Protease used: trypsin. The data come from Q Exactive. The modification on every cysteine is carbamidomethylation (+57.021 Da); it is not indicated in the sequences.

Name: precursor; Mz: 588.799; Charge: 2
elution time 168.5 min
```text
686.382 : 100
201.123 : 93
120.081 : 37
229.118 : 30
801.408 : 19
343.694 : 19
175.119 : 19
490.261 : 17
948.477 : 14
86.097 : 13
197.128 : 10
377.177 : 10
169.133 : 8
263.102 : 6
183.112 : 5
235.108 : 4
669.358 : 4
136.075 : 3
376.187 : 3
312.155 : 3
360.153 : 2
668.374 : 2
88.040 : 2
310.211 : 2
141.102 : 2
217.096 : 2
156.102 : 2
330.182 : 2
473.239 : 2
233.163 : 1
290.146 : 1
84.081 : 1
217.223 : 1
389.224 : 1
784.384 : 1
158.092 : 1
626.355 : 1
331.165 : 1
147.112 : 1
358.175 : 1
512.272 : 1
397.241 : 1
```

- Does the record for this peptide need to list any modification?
  None to report.

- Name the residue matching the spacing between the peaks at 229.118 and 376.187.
  With a residue mass of 147.068, phenylalanine (F) matches the gap of 147.069.

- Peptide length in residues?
  The peptide is 10 residues long.

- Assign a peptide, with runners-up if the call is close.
  1. DLFDPVISDR: very high, 99%

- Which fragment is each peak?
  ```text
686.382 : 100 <y6>
201.123 : 93 <a2>
120.081 : 37 <imm. F>
229.118 : 30 <b2>
801.408 : 19 <y7>
343.694 : 19 <y6 2+>
175.119 : 19 <y1>
490.261 : 17 <y4>
948.477 : 14 <y8>
86.097 : 13 <imm. L/I>
197.128 : 10 <int PV>
377.177 : 10 <y3>
169.133 : 8 <int PV-CO>
263.102 : 6 <int FD>
183.112 : 5 <?>
235.108 : 4 <int FD-CO>
669.358 : 4 <y6-NH3>
136.075 : 3 <?>
376.187 : 3 <b3>
312.155 : 3 <int DPV>
360.153 : 2 <y3-NH3>
668.374 : 2 <y6-H2O>
88.040 : 2 <a1>
310.211 : 2 <int PVI>
141.102 : 2 <?>
217.096 : 2 <?>
156.102 : 2 <?>
330.182 : 2 <?>
473.239 : 2 <y4-NH3>
233.163 : 1 <?>
290.146 : 1 <y2>
84.081 : 1 <?>
217.223 : 1 <?>
389.224 : 1 <?>
784.384 : 1 <y7-NH3>
158.092 : 1 <y1-NH3>
626.355 : 1 <?>
331.165 : 1 <?>
147.112 : 1 <?>
358.175 : 1 <b3-H2O>
512.272 : 1 <int PVISD>
397.241 : 1 <int PVIS>
```

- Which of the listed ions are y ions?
  y1, y2, y3, y4, y6, y7 and y8.

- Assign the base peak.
  What appears at m/z 686.382 is y6, namely the last 6 residues (PVISDR), charge 1+.

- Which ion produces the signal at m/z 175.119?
  Peak at m/z 175.119, assigned y1: the last residue (R), charge 1+.